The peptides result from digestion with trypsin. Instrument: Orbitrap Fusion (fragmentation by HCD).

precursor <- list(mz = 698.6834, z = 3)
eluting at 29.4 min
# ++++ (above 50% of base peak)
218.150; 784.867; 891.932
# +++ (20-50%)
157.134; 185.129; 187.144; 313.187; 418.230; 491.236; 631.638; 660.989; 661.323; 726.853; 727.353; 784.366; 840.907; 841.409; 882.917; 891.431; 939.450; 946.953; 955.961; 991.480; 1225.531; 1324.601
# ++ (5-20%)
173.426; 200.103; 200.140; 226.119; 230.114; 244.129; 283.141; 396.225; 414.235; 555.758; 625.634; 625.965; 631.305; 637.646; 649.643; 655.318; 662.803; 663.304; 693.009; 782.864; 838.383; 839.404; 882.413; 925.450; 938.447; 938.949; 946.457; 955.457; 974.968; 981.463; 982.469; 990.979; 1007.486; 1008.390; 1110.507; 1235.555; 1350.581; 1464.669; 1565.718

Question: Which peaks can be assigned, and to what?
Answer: y2 +AK (218.150) | y4 +AE (418.230) | y8 (981.463) | y8^2 (491.236) | y9 +E (1110.507) | y9^2 (555.758) | y10 +D (1225.531) | y11 +V (1324.601) | y11^2 (662.803) | y12^2 +K (726.853) | y13^2 +D (784.366) | y14^2 +I (840.907) | y15^2 +T (891.431) | y16^2 +Q (955.457) | y17^2 +A (990.979) | y17^3 (660.989) | b2 +LA (185.129) | b3 +Q (313.187) | b4 +T (414.235) | b16^2 (938.949) | y2-H2O (200.140) | y15-NH3^2 (882.917) | y16-H2O^2 (946.457) | y16-NH3^2 (946.953) | y17-NH3^2 (982.469) | b4-H2O (396.225) | a2 (157.134) | p-NH3^3 (693.009) | int. AQ (200.103) | int. QT (230.114) | int. DK (244.129) | y17^3 M+1 (661.323) | y11^2 M+1 (663.304) | y12^2 M+1 (727.353) | y13^2 M+1 (784.867) | y14^2 M+1 (841.409) | b16^2 M+1 (939.450) | y16^2 M+1 (955.961) | y17^2 M+1 (991.480)

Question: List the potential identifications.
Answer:
1. LAQTIDKVDEERYDAEAK [confident]